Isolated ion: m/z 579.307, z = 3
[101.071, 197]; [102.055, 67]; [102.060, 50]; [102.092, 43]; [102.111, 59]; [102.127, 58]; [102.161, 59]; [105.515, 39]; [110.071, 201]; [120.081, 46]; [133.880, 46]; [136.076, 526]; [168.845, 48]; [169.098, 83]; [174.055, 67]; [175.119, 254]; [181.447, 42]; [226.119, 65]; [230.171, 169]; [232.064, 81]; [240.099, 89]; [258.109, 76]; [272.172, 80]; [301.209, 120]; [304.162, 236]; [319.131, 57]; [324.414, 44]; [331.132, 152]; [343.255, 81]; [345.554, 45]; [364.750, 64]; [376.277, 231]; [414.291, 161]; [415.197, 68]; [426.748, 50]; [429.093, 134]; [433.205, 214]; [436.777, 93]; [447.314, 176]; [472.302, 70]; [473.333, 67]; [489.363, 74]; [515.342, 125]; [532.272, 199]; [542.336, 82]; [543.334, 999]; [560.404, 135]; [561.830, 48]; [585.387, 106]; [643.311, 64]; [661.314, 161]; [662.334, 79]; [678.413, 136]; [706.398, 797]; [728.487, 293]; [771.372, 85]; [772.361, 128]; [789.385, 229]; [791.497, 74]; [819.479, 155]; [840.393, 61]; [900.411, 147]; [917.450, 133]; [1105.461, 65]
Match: (tmt)-ALEYLQQEVEER - 0.99
Formula: C73[13C]4H123N18[15N]O26 | Theoretical neutral mass: 1734.8991 Da | Explained intensity: 55% | Cleavages seen: 10 of 11 | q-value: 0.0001 | Source protein: Spliceosome associated factor 3, U4/U6 recycling protein (Sart3, D3ZAS8) | Position in protein: 469-480 | Protein's organism: Rattus norvegicus | Stretches of unproven order: none
Peaks accounted for: 101.071 [immonium Q], 102.055 [immonium E], 136.076 [immonium Y], 175.119 [y1], 230.171 [cleaved tag], 240.099 [internal QE-H2O], 258.109 [internal QE], 301.209 [b1], 304.162 [y2], 414.291 [b2], 415.197 [y3-H2O], 433.205 [y3], 515.342 [a3], 532.272 [y4], 543.334 [b3], 643.311 [y5-H2O], 661.314 [y5], 706.398 [b4], 771.372 [y6-H2O], 819.479 [b5], 900.411 [y7-NH3]

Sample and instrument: The sample derives from Rattus norvegicus. The sample: strain: INS-1E; material: cell lysate; medium: Krebs-Ringer bicarbonate HEPES buffer; multiplexed conditions: high glucose 16.7 mM and low glucose 2.5 mM at 5, 30 and 60 min. Protease used: trypsin. The measurements were made on LTQ Orbitrap Elite.